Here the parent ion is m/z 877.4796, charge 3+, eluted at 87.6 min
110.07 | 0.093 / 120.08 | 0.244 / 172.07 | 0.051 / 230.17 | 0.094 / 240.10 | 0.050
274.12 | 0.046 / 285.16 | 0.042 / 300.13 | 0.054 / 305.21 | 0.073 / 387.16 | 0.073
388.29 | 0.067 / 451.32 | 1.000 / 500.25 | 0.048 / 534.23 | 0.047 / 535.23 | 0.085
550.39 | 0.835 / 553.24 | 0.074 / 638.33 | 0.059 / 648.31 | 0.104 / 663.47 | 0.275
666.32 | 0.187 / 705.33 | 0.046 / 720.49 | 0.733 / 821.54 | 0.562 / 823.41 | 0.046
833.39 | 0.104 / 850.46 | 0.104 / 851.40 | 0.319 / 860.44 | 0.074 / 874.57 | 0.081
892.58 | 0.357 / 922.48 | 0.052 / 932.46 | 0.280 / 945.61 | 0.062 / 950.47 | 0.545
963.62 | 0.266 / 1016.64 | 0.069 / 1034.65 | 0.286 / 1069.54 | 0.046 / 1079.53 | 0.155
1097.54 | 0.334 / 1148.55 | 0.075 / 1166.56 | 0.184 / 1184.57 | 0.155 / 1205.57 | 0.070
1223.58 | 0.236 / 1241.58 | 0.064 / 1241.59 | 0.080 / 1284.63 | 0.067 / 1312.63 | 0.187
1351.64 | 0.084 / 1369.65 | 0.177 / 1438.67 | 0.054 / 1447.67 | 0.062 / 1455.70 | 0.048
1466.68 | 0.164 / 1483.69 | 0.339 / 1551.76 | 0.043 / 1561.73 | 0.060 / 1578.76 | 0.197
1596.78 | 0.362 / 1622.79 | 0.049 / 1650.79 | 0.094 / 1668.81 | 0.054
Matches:
  EQASHLGGAVFSGAGNIAAATGLVK[TMTpro], probability 99%
Mods: a TMTpro tag on K25 | Molecular formula: C109[13C]7H189N31[15N]2O36 | Calculated mass: 2629.4149 Da | Backbone bonds with an ion: 18 of 24 | Source protein: Beta-synuclein (Sncb, Q63754) | Observed mass: 2629.417 Da | Order not shown by the fragments: E1-H5, G7-A9
Ion assignments: 451.32 is y1 | 550.39 is y2 | 663.47 is y3 | 720.49 is y4 | 821.54 is y5 | 892.58 is y6 | 963.62 is y7 | 1034.65 is y8 | 553.24 is b5 | 666.32 is b6 | 851.40 is b9 | 950.47 is b10 | 1097.54 is b11 | 1184.57 is b12 | 1241.59 is b13 | 1312.63 is b14 | 1369.65 is b15 | 1483.69 is b16 | 1596.78 is b17 | 874.57 is y6-H2O | 945.61 is y7-H2O | 1016.64 is y8-H2O | 240.10 is b2-H2O | 535.23 is b5-H2O | 648.31 is b6-H2O | 705.33 is b7-H2O | 833.39 is b9-H2O | 932.46 is b10-H2O | 1079.53 is b11-H2O | 1166.56 is b12-H2O | 1223.58 is b13-H2O | 1351.64 is b15-H2O | 1578.76 is b17-H2O | 1650.79 is b18-NH3 | 638.33 is a6 | 823.41 is a9 | 922.48 is a10 | 1069.54 is a11 | 1284.63 is a14 | 1455.70 is a16 | 172.07 is int. GN | 285.16 is int. GNI | 300.13 is int. GAGN | 110.07 is imm H | 120.08 is imm F | 305.21 is intact tag

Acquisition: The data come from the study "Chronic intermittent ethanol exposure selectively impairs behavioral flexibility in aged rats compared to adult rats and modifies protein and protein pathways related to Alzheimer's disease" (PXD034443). Taxonomy: Rattus norvegicus. Sample details: material: hippocampus; time: young adult (8 weeks old at start); tmt mix: ethanol gavage and water gavage rats; fraction: 7. The digest was prepared with trypsin. Instrument | Q Exactive HF.